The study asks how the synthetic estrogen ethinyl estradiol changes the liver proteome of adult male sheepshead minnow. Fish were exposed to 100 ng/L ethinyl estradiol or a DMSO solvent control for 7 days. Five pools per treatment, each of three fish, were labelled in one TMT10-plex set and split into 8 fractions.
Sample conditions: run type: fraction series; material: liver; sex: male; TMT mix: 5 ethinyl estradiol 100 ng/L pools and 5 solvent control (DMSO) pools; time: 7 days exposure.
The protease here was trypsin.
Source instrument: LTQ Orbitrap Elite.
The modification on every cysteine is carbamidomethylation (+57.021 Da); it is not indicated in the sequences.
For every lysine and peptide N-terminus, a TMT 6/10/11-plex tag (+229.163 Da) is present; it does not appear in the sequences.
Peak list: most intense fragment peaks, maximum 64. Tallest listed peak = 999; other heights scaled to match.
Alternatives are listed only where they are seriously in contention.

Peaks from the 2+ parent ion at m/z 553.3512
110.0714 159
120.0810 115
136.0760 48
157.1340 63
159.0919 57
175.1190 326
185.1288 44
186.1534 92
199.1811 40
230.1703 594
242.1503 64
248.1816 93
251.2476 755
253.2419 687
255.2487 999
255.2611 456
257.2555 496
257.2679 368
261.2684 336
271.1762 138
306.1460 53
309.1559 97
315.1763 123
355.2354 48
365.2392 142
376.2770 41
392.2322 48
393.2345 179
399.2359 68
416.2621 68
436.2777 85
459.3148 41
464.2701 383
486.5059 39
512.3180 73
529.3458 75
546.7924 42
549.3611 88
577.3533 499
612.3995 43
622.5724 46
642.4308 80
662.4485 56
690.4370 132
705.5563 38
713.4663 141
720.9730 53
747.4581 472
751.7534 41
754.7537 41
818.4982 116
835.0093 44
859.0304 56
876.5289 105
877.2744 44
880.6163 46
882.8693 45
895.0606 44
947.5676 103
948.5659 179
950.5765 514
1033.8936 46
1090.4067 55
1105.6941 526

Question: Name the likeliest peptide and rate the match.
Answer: YALIGALR 0.99

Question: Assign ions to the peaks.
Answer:
- 136.08: imm Y
- 175.12: y1+
- 230.17: cleaved tag
- 242.15: internal-IGA
- 271.18: y2-NH3+
- 355.24: internal-ALIG
- 365.24: a1+
- 393.23: b1+
- 399.24: y4-NH3+
- 416.26: y4+
- 436.28: a2+
- 464.27: b2+
- 512.32: y5-NH3+
- 529.35: y5+
- 549.36: a3+
- 577.35: b3+
- 642.43: y6+
- 662.45: a4+
- 690.44: b4+
- 713.47: y7+
- 747.46: b5+
- 818.50: b6+
- 1105.69: prec+

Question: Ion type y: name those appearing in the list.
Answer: y1, y4, y5, y6 and y7.